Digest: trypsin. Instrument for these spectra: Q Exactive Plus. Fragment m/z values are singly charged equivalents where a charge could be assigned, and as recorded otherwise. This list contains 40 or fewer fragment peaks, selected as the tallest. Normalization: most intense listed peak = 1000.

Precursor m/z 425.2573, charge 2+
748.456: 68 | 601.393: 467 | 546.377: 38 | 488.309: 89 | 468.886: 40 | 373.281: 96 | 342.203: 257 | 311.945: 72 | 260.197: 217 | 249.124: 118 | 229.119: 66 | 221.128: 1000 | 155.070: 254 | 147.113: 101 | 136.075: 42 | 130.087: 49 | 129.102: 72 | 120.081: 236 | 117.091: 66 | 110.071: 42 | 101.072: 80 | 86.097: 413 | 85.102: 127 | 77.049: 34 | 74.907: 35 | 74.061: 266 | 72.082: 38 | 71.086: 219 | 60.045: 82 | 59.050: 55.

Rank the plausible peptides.
TFIDLLK
Reliability: 0.99

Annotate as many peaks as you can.
221.13 = a2, 601.39 = y5, 86.10 = Imm-L/I, 74.06 = a1, 342.20 = int. IDL, 120.08 = Imm-F, 260.20 = y2, 249.12 = b2, 147.11 = y1, 373.28 = y3, 488.31 = y4, 129.10 = y1-H2O, 748.46 = y6, 229.12 = int. ID, 130.09 = y1-NH3

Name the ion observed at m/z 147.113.
m/z 147.113 is assigned as y1, that is, the last residue (K), charge 1+.

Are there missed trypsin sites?
Count: 0.

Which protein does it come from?
Starch-binding associating with outer membrane (SAMN05444388_12127, A0A1M5VYZ5), residues 284 to 290 (not unique: other genes encoding it, 1).